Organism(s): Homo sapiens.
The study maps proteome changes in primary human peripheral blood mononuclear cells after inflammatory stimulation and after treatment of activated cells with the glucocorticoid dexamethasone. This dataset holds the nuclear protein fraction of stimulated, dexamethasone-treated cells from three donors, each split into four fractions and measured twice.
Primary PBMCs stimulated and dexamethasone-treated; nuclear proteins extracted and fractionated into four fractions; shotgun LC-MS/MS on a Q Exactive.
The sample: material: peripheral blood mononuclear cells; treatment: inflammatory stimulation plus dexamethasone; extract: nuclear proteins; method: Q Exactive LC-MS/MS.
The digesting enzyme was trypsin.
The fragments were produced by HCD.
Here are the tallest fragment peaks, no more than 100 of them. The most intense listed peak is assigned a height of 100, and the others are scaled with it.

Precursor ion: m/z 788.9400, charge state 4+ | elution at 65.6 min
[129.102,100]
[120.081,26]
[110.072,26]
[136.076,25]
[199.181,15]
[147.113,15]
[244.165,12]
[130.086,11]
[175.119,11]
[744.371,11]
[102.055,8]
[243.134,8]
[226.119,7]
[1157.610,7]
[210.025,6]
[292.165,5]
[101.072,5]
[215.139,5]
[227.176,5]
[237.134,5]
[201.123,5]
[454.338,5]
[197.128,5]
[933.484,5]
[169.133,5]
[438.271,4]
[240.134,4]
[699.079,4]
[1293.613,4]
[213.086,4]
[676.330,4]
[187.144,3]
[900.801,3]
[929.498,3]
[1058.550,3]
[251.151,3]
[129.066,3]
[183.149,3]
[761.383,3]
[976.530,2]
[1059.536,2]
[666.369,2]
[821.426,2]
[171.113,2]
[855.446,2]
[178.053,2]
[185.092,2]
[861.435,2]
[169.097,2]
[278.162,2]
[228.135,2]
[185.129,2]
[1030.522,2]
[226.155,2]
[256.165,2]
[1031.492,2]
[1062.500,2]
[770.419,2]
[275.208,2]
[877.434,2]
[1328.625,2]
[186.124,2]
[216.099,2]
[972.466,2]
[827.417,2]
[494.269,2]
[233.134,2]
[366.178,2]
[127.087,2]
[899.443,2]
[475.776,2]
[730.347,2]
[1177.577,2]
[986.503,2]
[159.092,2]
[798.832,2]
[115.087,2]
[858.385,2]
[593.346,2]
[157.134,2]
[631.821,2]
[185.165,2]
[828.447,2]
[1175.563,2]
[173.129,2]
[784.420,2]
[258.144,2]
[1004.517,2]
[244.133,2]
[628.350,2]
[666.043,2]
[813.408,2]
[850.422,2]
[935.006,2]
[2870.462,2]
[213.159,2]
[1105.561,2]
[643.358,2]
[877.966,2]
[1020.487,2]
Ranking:
- LIKVHLDKAQQNNVEHKVETFSGVYKK - 0.90
Mods: none
Formula: C142H230N40O41
Precursor error: +5.3 ppm
Bonds covered: 11 of 26
Species: Homo sapiens
Precursor neutral mass: 3151.731 Da
Order not fixed by the main ion series: H5-H16, F21-V24
Fragment assignments: 147.113 y1; 275.208 y2; 438.271 y3; 828.447 y7; 929.498 y8; 1058.550 y9; 1157.610 y10; 643.358 y11++; 933.484 y24+++; 227.176 b2; 454.338 b4; 666.043 b17+++; 129.102 y1-H2O; 130.086 y1-NH3; 1059.536 y18-NH3++; 169.133 b3-H2O++; 199.181 a2; 784.420 prec-H2O++++; 366.178 internal HLD; 494.269 internal HLDK; 101.072 immonium Q; 102.055 immonium E; 110.072 immonium H; 120.081 immonium F; 136.076 immonium Y